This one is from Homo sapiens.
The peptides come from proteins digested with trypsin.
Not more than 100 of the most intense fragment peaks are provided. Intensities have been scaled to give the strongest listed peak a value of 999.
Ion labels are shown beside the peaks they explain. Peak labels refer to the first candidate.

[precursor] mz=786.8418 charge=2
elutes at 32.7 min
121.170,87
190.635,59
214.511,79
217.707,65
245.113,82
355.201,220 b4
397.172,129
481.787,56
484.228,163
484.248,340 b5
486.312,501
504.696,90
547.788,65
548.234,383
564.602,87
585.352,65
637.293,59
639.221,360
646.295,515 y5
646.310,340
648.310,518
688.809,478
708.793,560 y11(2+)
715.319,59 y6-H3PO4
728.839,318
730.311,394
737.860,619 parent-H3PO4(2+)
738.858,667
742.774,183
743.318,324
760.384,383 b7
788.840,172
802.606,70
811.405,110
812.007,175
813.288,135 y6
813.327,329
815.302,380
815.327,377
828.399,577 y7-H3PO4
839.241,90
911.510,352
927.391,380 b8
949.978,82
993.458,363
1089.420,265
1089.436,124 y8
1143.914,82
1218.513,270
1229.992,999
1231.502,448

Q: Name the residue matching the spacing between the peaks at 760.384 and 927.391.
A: Gap: 167.007 | Match: serine (S) with phosphorylation | Residue mass: 166.998

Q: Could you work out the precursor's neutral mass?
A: Result 1571.669 Da; calc: (m/z − 1.00728) × 2.

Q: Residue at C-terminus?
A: Arginine, symbol R.

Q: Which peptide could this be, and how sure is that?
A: {"VGPTEYLS[+79.9663]PDMQR": "99%"}

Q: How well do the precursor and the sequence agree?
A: Against the calculated m/z of 786.8418, the error is 0.0 ppm.